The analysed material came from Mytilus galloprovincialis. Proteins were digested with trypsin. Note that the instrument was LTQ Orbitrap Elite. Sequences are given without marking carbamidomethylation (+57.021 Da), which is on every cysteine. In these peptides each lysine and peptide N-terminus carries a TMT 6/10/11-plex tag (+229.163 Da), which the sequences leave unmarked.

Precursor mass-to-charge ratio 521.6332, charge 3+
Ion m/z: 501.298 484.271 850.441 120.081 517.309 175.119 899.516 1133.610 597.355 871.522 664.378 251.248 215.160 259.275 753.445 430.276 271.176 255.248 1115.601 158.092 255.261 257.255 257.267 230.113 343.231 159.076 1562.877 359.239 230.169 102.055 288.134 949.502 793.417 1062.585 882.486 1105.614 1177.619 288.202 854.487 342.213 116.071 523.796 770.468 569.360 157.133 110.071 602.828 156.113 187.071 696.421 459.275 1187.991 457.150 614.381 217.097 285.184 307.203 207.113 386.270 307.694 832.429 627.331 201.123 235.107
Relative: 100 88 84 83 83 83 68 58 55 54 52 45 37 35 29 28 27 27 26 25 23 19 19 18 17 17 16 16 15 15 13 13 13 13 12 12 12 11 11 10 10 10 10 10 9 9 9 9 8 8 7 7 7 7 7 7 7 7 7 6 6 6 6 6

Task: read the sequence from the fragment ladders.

The precursor at m/z 521.6332, charge 3+, has a neutral mass of 1561.878 Da.

y-ion ladder, read starting at the C-terminus, from H2O plus a proton (19.018):
y1 175.119: +156.101 = R
y2 288.202: +113.083 = L/I
y3 359.239: +71.037 = A
y4 430.276: +71.037 = A
y5 517.309: +87.033 = S
y6 664.378: +147.069 = F
y7 793.417: +129.039 = E
y8 850.441: +57.024 = G
y9 949.502: +99.061 = V
y10 1062.585: +113.083 = L/I
y11 1177.619: +115.034 = D
Beyond the last y ion, up to the whole peptide (MH+): 385.27 = R with the terminal +229.16

Take a proton (1.007) as the start and read the b series from the N-terminus:
b1 386.270: +385.263 = R with the terminal +229.16
b2 501.298: +115.028 = D
b3 614.381: +113.083 = L/I
b? 770.468: +156.087 = tentatively R, or G + V, order unknown
b? 899.516: +129.048 = E
b? 1133.610: +234.094 = tentatively A + Y, or F + S, or H + P, order unknown

So the match is RDIVGEFSAALR, and its mass works out to 1561.878 Da. The ladders do not distinguish L from I.

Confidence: confident, 99%
Fragment annotation: 175.119 [y1], 288.202 [y2], 359.239 [y3], 430.276 [y4], 517.309 [y5], 664.378 [y6], 793.417 [y7], 850.441 [y8], 949.502 [y9], 1062.585 [y10], 1177.619 [y11], 386.270 [b1], 501.298 [b2], 614.381 [b3], 307.694 [b3²⁺], 770.468 [b5], 899.516 [b6], 523.796 [b7²⁺], 1133.610 [b8], 602.828 [b9²⁺], 158.092 [y1-NH3], 271.176 [y2-NH3], 342.213 [y3-NH3], 832.429 [y8-H2O], 484.271 [b2-NH3], 597.355 [b3-NH3], 696.421 [b4-NH3], 753.445 [b5-NH3], 882.486 [b6-NH3], 1115.601 [b8-H2O], 871.522 [a6], 1105.614 [a8], 1562.877 [p], 159.076 [int. SA], 187.071 [int. GE], 207.113 [int. FS-CO], 217.097 [int. FS-H2O], 230.113 [int. SAA], 235.107 [int. FS], 102.055 [imm(E)], 120.081 [imm(F)], 230.169 [tag ion]